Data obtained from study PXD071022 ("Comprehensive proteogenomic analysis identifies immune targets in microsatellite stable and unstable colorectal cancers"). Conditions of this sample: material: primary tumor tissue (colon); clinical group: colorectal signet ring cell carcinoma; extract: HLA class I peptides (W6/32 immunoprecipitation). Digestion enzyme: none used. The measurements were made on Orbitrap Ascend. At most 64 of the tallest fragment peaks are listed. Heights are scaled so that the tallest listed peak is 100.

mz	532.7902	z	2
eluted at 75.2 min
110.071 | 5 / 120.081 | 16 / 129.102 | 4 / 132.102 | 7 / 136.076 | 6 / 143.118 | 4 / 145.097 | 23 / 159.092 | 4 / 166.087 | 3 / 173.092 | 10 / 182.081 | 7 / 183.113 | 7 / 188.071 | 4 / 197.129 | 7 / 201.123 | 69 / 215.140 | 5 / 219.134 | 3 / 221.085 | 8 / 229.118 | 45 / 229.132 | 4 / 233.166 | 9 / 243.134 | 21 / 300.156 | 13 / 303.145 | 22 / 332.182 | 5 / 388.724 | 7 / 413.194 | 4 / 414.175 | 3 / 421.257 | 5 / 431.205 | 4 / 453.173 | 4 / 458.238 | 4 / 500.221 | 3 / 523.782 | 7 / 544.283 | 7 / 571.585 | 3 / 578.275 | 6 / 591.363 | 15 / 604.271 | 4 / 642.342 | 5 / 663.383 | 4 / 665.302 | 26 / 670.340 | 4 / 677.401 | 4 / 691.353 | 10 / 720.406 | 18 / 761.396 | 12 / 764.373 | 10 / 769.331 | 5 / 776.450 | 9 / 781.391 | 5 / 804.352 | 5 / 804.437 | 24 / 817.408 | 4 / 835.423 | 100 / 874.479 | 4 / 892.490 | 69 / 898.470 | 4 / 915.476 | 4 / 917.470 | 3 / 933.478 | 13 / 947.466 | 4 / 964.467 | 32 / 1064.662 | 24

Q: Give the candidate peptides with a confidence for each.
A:
1. TASQRFIEL 0.99

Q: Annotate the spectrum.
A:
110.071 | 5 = none / 120.081 | 16 = imm F / 129.102 | 4 = none / 132.102 | 7 = y1 / 136.076 | 6 = none / 143.118 | 4 = none / 145.097 | 23 = a2 / 159.092 | 4 = none / 166.087 | 3 = none / 173.092 | 10 = b2 / 182.081 | 7 = none / 183.113 | 7 = none / 188.071 | 4 = none / 197.129 | 7 = none / 201.123 | 69 = none / 215.140 | 5 = none / 219.134 | 3 = none / 221.085 | 8 = none / 229.118 | 45 = none / 229.132 | 4 = none / 233.166 | 9 = none / 243.134 | 21 = y2-H2O / 300.156 | 13 = none / 303.145 | 22 = none / 332.182 | 5 = none / 388.724 | 7 = none / 413.194 | 4 = none / 414.175 | 3 = none / 421.257 | 5 = none / 431.205 | 4 = none / 453.173 | 4 = none / 458.238 | 4 = b8-H2O²⁺ / 500.221 | 3 = none / 523.782 | 7 = parent-H2O²⁺ / 544.283 | 7 = b5 / 571.585 | 3 = none / 578.275 | 6 = none / 591.363 | 15 = none / 604.271 | 4 = none / 642.342 | 5 = none / 663.383 | 4 = none / 665.302 | 26 = none / 670.340 | 4 = none / 677.401 | 4 = y5 / 691.353 | 10 = b6 / 720.406 | 18 = none / 761.396 | 12 = none / 764.373 | 10 = none / 769.331 | 5 = none / 776.450 | 9 = none / 781.391 | 5 = none / 804.352 | 5 = none / 804.437 | 24 = b7 / 817.408 | 4 = none / 835.423 | 100 = none / 874.479 | 4 = y7-H2O / 892.490 | 69 = y7 / 898.470 | 4 = none / 915.476 | 4 = b8-H2O / 917.470 | 3 = none / 933.478 | 13 = b8 / 947.466 | 4 = none / 964.467 | 32 = none / 1064.662 | 24 = none
Probable second peptide in the scan: VEAVSFQHF (2+, m/z 532.26): y1 at 166.09, b2 at 229.12, b3 at 300.16, y2 at 303.15, y3 at 431.21, y4 at 578.28, y5 at 665.30, y6 at 764.37